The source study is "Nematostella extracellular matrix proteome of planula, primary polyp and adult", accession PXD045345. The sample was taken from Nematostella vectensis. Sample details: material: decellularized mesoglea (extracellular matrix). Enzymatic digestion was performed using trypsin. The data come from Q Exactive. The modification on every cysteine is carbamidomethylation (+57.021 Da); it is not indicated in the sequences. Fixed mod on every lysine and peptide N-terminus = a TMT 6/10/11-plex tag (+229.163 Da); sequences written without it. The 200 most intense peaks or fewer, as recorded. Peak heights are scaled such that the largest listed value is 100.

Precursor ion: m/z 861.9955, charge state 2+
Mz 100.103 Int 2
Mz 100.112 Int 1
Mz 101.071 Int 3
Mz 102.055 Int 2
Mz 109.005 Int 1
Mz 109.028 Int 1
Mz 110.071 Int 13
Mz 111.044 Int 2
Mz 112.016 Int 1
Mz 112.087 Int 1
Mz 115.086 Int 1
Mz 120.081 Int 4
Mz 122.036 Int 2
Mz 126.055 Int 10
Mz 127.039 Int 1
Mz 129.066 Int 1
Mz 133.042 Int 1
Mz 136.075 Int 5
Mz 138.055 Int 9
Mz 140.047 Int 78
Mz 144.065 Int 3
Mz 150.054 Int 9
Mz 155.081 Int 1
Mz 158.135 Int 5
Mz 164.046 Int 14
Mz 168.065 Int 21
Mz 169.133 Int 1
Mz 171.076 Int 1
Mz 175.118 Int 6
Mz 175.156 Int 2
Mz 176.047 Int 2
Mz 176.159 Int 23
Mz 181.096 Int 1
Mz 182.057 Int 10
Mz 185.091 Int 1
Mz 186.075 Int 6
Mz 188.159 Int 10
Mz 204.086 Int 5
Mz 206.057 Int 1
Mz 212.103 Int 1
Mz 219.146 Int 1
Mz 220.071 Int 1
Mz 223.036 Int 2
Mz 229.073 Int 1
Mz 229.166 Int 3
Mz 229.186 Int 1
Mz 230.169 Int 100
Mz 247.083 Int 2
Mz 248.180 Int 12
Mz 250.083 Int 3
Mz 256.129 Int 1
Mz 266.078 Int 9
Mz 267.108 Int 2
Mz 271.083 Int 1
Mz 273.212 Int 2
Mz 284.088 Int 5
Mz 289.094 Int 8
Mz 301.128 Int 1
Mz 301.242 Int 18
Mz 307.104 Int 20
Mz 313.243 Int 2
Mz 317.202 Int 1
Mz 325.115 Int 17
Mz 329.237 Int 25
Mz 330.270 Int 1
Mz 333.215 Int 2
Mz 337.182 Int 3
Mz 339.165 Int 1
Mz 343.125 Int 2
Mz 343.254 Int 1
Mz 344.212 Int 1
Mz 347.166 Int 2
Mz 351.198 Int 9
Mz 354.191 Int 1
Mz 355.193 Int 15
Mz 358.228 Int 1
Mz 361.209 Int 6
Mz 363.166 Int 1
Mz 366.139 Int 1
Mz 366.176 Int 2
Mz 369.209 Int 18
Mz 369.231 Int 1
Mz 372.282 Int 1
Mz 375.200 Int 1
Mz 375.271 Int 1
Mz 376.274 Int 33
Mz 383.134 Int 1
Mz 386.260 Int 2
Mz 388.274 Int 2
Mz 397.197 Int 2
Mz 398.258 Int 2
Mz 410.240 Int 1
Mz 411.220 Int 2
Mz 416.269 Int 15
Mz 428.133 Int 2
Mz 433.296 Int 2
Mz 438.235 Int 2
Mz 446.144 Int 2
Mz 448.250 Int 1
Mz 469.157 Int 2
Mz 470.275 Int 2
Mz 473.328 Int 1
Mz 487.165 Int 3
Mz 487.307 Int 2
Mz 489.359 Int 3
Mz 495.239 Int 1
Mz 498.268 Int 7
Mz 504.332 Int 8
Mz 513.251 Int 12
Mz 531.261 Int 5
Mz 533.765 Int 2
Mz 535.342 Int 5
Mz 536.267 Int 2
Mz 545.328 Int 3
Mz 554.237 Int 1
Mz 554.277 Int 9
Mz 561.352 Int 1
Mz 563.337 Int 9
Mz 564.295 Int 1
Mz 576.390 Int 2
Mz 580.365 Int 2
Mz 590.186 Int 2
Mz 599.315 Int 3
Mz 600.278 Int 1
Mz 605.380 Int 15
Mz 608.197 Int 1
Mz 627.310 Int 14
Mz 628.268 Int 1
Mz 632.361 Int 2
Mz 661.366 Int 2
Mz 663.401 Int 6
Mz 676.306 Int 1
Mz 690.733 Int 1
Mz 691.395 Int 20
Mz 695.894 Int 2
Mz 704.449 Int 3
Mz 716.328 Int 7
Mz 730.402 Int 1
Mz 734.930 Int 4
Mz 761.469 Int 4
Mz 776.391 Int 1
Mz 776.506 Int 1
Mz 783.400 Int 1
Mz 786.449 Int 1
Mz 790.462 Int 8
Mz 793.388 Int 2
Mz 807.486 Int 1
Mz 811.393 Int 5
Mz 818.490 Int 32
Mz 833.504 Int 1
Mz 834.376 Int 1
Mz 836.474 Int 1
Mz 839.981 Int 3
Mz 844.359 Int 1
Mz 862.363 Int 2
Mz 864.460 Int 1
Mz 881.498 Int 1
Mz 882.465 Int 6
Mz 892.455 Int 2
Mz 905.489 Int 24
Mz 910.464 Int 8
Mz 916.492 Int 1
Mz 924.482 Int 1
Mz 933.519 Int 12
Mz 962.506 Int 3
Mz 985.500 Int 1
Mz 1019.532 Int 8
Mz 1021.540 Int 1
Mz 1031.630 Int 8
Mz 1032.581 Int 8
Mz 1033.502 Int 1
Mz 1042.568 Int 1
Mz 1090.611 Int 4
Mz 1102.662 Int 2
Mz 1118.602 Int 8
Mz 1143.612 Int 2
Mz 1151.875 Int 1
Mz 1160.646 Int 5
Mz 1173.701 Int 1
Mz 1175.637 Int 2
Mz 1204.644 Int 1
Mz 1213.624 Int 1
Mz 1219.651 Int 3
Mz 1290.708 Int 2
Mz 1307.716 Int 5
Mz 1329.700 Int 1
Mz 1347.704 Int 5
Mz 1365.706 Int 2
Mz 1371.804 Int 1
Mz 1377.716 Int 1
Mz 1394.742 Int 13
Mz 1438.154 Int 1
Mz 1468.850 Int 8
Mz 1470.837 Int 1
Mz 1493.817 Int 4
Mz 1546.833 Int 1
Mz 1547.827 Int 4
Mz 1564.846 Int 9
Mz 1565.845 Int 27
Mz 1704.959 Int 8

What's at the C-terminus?
Lysine, symbol K.

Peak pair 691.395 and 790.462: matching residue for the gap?
It works out to 99.067, which fits valine (V) (residue mass 99.068).

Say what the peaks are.
376.27: y1 +K, 504.33: y2 +Q, 605.38: y3 +T, 704.45: y4 +V, 761.47: y5 +G, 818.49: y6 +G, 933.52: y7 +D, 1032.58: y8 +V, 1160.65: y9 +Q, 1307.72: y10 +F, 1394.74: y11 +S, 329.24: b1 +V, 416.27: b2 +S, 563.34: b3 +F, 691.40: b4 +Q, 790.46: b5 +V, 905.49: b6 +D, 962.51: b7 +G, 1019.53: b8 +G, 1118.60: b9 +V, 1219.65: b10 +T, 1347.70: b11 +Q, 487.31: y2-17, 916.49: y7-17, 1143.61: y9-17, 1377.72: y11-17, 398.26: b2-18, 545.33: b3-18, 1329.70: b11-18, 301.24: a1, 388.27: a2, 535.34: a3, 663.40: a4, 1090.61: a9, 363.17: int. SFQ, 375.20: int. FQV, 101.07: immonium Q, 120.08: immonium F, 230.17: cleaved tag

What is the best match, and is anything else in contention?
VSFQVDGGVTQK - confident, 99%

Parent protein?
Cubilin (NEMVEDRAFT_v1g244643, A7SE77), residues 129 to 140.